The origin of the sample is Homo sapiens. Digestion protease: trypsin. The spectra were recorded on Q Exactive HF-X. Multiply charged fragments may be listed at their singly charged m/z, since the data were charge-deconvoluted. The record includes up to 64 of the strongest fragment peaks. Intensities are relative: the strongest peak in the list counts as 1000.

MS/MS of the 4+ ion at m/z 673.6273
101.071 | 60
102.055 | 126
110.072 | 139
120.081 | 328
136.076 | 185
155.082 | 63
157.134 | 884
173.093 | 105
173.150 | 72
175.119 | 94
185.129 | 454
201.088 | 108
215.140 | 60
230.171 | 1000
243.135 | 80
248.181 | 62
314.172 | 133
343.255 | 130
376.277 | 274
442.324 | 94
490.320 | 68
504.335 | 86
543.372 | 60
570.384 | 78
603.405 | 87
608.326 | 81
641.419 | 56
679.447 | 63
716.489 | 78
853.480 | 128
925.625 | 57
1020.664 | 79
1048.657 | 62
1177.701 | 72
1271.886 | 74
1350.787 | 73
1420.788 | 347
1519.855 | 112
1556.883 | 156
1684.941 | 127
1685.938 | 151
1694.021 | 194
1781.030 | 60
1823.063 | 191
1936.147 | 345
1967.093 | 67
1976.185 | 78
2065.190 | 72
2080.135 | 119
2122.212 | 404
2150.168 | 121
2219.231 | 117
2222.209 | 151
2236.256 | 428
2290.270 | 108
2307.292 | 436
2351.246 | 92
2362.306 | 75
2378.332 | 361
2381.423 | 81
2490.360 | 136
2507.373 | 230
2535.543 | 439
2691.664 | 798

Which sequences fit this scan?
ALEAANGELEVK(+229.16)IRDWYQK(+229.16)
Reliability: very high
Could also be: none

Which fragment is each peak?
immonium Q 101.071
immonium E 102.055
immonium Y 136.076
a2 157.134
internal EA-CO 173.093
b2 185.129
internal EA 201.088
internal LE-CO 215.140
cleaved tag 230.171
internal LE 243.135
b3 314.172
y1 376.277
y2 504.335
y4 853.480
y9 1694.021
y10 1823.063
y11 1936.147
y12 2065.190
y13 2122.212
y14-NH3 2219.231
y14 2236.256
y15-NH3 2290.270
y15 2307.292
y16 2378.332
y17-NH3 2490.360
y17 2507.373

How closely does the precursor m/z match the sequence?
That is an error of +0.1 ppm, since the calculated m/z is 673.6272.